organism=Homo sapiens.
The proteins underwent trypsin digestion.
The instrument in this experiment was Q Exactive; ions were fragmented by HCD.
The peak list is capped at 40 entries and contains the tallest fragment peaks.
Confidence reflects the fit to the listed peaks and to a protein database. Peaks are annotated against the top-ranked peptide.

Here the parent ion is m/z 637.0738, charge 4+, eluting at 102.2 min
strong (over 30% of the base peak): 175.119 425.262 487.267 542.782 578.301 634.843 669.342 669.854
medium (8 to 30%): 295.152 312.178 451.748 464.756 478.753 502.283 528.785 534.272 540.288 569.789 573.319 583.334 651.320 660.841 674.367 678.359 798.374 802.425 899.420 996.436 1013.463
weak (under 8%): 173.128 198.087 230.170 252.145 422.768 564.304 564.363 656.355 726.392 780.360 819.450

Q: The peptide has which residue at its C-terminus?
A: The residue is arginine (R).

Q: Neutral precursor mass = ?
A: Mass (neutral) 2544.266 Da, computed as (m/z − 1.00728) × 4.

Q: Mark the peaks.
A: 175.119 y1; 312.178 y2; 425.262 y3; 540.288 y4; 798.374 y6; 899.420 y7; 1013.463 y8; 502.283 b3; 573.319 b4; 674.367 b5; 802.425 b6; 295.152 y2-NH3; 651.320 y5-H2O; 780.360 y6-H2O; 996.436 y8-NH3; 656.355 b5-H2O; 230.170 whole tag

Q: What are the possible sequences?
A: [TMT6plex]-GNTATQM[Oxidation]AQALSLNTEEDIHR
How sure: highly likely

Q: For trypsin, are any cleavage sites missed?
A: None were missed.

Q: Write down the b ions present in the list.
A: b3, b4, b5 and b6.